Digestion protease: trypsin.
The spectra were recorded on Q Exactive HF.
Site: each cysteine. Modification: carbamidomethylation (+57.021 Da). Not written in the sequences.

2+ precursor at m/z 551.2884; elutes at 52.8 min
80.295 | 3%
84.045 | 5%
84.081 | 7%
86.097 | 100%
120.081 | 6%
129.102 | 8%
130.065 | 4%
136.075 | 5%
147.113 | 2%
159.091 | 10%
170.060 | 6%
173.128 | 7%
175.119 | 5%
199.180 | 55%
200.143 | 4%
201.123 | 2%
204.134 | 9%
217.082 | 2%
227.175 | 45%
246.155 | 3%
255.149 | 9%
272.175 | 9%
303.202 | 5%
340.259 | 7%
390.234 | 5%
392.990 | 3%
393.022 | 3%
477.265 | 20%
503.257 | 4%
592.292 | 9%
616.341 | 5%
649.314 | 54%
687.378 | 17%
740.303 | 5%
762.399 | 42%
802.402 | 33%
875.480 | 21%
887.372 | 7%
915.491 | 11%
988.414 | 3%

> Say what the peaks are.
y1 175.119 | y2 246.155 | y4 503.257 | y5 616.341 | y6 687.378 | y7 802.402 | y8 915.491 | a2 272.175 | Imm-E-H2O 84.045 | Imm-L/I 86.097 | Imm-W 159.091

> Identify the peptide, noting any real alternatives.
WLDALQEAR
ID confidence: very strong, 99%

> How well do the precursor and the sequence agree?
The deviation from the calculated m/z of 551.2880 is +0.7 ppm.

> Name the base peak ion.
Ion: Imm-L/I. m/z: 86.097. Corresponds to the immonium ion of leucine or isoleucine.